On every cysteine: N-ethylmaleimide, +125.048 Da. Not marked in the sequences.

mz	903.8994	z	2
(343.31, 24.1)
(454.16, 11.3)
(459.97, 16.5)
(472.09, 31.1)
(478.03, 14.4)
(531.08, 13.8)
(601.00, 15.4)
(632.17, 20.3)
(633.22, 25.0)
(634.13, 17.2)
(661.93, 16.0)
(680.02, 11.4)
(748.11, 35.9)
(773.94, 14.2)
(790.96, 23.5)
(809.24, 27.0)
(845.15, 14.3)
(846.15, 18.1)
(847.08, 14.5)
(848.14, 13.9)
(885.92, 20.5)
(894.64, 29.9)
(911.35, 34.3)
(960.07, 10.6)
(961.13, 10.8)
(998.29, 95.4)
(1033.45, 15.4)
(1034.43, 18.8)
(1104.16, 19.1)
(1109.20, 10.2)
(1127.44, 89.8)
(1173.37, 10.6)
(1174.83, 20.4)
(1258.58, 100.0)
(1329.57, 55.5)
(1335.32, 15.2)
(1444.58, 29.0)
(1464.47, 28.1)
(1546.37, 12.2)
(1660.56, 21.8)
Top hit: FGSADAMESYFEEPVK
Certainty: 99%
Calculated mass: 1805.7818 Da; Intensity explained: 68%; Bonds covered: 11 of 15; Measured neutral mass: 1805.784 Da; Residues the ladder does not order: F1-A4, P14-V15
Identified fragments: 343.31 y3, 472.09 y4, 601.00 y5, 748.11 y6, 911.35 y7, 998.29 y8, 1127.44 y9, 1258.58 y10, 1329.57 y11, 1444.58 y12, 478.03 b5, 680.02 b7, 809.24 b8, 1335.32 b12, 1464.47 b13, 1660.56 b15, 454.16 y4-H2O, 459.97 b5-H2O, 531.08 b6-H2O, 894.64 parent-H2O^2

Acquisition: The digestion used trypsin. Which instrument and fragmentation? Orbitrap Fusion Lumos and CID. Fragments were measured at unit resolution, so match them within 0.5 m/z.